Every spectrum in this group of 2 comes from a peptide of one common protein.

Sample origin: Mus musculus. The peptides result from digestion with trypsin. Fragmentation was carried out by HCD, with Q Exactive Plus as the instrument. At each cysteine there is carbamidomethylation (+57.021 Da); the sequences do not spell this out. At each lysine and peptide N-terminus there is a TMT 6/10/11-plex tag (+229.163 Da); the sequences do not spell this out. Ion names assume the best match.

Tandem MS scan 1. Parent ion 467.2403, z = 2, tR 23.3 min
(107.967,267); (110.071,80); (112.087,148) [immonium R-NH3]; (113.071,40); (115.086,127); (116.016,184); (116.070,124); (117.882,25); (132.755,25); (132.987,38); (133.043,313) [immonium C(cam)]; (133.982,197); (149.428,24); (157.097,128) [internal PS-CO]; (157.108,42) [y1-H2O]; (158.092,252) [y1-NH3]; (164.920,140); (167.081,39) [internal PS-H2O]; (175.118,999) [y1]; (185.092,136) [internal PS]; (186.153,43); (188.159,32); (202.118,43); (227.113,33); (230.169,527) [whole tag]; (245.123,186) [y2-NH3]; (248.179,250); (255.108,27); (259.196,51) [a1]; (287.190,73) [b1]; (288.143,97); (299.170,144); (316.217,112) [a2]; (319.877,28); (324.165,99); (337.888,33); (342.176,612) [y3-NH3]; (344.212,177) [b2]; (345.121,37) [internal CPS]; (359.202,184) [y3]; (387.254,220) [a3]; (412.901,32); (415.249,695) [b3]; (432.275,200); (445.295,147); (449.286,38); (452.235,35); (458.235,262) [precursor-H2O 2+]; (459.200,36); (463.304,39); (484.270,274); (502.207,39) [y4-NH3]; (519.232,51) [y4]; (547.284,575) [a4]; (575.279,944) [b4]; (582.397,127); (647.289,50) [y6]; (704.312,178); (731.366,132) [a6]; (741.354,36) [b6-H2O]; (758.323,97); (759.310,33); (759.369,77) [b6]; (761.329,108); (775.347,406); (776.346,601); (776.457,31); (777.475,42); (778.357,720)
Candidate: GGACPSR, 95%

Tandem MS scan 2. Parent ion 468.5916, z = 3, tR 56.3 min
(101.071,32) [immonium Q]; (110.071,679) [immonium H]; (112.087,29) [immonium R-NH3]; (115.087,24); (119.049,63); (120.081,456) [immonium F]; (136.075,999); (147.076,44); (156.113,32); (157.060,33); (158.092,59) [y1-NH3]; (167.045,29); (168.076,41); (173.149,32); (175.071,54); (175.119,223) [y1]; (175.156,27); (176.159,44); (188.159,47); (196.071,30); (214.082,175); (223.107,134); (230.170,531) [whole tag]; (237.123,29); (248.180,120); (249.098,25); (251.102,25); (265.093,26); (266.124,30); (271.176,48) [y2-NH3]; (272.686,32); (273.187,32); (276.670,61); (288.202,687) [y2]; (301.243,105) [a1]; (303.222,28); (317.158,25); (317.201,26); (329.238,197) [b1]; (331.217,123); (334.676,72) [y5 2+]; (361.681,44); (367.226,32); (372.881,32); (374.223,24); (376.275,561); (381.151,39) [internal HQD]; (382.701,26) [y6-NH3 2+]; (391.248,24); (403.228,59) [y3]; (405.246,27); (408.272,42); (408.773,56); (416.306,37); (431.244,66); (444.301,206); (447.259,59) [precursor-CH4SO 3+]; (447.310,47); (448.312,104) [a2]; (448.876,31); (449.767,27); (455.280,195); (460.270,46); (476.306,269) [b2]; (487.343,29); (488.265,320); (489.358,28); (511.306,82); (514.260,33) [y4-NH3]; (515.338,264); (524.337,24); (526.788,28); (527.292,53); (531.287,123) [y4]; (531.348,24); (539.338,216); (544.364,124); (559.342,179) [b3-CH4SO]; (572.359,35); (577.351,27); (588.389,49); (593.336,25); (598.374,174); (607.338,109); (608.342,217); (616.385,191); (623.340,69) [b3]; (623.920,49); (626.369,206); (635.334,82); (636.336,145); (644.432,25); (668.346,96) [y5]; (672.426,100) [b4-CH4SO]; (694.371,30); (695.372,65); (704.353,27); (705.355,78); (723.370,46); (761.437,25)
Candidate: VFM[Oxidation]LHQDLR, 99%

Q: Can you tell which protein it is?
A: Histone-lysine N-methyltransferase EHMT2 (Ehmt2, Q9Z148).

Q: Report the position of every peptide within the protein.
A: GGACPSR (176-182), VFMLHQDLR (1177-1185).

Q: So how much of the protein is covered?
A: Coverage by residue: 16 of 1263 (1%).